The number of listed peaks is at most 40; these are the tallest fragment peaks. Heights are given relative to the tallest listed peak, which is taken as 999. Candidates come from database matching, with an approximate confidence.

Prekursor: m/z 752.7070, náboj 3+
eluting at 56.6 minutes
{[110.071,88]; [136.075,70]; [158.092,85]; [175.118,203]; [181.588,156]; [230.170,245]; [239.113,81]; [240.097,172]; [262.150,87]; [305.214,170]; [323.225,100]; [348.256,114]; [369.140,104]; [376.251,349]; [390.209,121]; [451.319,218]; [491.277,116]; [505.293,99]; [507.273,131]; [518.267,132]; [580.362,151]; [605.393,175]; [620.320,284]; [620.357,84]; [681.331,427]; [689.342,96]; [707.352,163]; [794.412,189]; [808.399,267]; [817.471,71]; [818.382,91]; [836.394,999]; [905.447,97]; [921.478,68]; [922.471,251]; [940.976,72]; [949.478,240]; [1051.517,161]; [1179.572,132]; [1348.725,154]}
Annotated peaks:
136.075 → imm Y
158.092 → y1-17
175.118 → y1
262.150 → y2
305.214 → cleaved tag
348.256 → a1
376.251 → b1
390.209 → y3
505.293 → b2
518.267 → y4
620.320 → b3
681.331 → y5
689.342 → b4-18
707.352 → b4
794.412 → y6
808.399 → a5
818.382 → b5-18
836.394 → b5
905.447 → y7-17
921.478 → a6
922.471 → y7
949.478 → b6
1051.517 → y8
1179.572 → y9
Ranking:
- (tmtpro)-AEDSEIQQEQIYQQSR (prob. 99%)
Precursor mass error: +0.0 ppm | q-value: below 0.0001 | Protein match: UPF0449 protein C19orf25 homolog (Q9D7E4) | Protein positions: 52-67

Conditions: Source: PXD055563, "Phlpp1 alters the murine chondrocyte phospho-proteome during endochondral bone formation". The sample material stems from Mus musculus. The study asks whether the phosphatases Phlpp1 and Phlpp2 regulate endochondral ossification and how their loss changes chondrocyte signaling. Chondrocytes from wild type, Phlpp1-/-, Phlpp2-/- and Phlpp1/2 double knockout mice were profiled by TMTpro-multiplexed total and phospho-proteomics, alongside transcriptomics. Sample conditions: material: chondrocytes; extract: total protein (unenriched); fraction: 05. For digestion, trypsin was used. Measurements were performed with Orbitrap Fusion Lumos as the instrument.